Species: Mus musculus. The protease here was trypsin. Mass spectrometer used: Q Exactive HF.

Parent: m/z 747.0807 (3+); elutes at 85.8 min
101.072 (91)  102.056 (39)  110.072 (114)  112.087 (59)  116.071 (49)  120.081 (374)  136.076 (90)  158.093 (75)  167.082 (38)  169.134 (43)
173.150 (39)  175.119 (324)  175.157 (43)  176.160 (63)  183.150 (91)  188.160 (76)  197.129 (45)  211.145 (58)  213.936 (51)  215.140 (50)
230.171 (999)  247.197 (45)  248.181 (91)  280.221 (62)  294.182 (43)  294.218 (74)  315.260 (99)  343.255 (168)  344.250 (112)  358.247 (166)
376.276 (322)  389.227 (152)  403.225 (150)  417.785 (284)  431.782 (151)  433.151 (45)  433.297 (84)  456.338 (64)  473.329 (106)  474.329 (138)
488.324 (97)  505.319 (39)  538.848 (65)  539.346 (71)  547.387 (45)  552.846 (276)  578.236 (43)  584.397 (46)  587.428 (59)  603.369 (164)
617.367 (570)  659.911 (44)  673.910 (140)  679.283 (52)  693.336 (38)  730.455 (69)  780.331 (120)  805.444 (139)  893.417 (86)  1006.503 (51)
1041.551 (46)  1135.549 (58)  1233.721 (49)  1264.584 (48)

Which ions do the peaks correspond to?
175.119: y1, 578.236: y4, 679.283: y5, 780.331: y6, 893.417: y7, 1006.503: y8, 1135.549: y9, 1264.584: y10, 587.428: b1, 294.218: b1++, 358.247: b2++, 431.782: b3++, 488.324: b4++, 552.846: b5++, 1233.721: b6, 617.367: b6++, 673.910: b7++, 730.455: b8++, 158.093: y1-NH3, 433.151: y3-NH3, 101.072: imm(Q), 102.056: imm(E), 112.087: imm(R-NH3), 120.081: imm(F), 230.171: cleaved tag

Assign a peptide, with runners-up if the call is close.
{"[TMT6plex]-K[TMT6plex]QFLEELLTTQC[Carbamidomethyl]DR": "very high, 99%"}

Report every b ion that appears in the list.
b1, b2, b3, b4, b5, b6, b7 and b8.

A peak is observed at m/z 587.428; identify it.
It is b1 at m/z 587.428: the first residue (K), charge 1+.

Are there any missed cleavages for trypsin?
The chain stayed uncut after K1, which makes 1.